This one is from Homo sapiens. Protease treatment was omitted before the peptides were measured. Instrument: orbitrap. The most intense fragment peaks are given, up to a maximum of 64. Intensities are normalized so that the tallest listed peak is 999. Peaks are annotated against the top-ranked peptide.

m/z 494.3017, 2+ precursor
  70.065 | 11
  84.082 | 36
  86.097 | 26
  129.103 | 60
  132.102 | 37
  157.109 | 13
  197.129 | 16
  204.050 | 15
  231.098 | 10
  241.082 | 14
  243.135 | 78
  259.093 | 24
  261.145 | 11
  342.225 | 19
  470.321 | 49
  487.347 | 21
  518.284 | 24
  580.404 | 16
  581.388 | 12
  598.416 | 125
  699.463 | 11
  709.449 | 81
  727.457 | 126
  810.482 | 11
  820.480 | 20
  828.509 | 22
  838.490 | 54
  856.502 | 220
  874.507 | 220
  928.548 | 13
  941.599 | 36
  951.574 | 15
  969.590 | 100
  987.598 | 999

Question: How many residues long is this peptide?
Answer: The peptide has 8 residues.

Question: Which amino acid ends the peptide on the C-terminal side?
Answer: Leucine or isoleucine, L/I.

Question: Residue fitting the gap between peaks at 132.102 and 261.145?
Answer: A residue mass of 129.043, that of glutamate (E), matches the observed gap of 129.043.

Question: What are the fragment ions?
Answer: 132.102: y1, 261.145: y2, 518.284: y4, 342.225: b3, 470.321: b4, 598.416: b5, 727.457: b6, 856.502: b7, 243.135: y2-18, 580.404: b5-18, 581.388: b5-17, 709.449: b6-18, 838.490: b7-18, 699.463: a6, 828.509: a7, 987.598: parent, 84.082: imm. K-17, 86.097: imm. L/I

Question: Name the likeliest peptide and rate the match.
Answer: RGKKKEEL (confident)

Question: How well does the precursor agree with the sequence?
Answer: m/z (calc) = 494.3009; error = +1.6 ppm.

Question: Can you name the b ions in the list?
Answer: b3, b4, b5, b6 and b7.